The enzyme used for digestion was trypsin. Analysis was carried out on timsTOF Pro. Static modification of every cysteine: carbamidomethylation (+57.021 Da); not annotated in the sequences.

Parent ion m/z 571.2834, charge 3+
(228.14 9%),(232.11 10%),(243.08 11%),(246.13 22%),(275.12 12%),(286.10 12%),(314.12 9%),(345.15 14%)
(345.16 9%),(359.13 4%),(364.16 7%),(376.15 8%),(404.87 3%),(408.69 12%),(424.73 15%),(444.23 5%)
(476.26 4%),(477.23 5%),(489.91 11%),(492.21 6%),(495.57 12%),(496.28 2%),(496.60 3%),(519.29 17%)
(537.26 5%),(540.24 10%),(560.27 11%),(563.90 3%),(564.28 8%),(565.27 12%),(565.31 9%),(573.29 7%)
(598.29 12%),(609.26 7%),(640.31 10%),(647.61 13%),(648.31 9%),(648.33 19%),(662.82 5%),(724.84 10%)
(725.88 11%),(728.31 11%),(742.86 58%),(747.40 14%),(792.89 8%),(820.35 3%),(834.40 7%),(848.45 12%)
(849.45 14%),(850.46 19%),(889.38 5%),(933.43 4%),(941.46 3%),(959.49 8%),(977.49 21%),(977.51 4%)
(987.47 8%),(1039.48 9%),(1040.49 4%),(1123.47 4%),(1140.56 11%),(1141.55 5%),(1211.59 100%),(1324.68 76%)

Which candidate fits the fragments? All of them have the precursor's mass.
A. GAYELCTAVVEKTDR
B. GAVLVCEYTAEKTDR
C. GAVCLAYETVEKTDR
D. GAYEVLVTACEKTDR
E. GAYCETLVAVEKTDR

Answer: C (GAVCLAYETVEKTDR). b and y ion matches: 3 for A, 4 for B, 11 for C, 2 for D and 3 for E.

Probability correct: 99%
Peak identities:
228.14,b3
345.16,CLA internal
424.73,y7++
444.23,AVCL internal
477.23,LAYE internal
495.57,y12+++
519.29,y4
565.27,precursor-H2O+++
648.33,y5
742.86,y12++
747.40,y6
848.45,y7
977.49,y8
1140.56,y9
1211.59,y10
1324.68,y11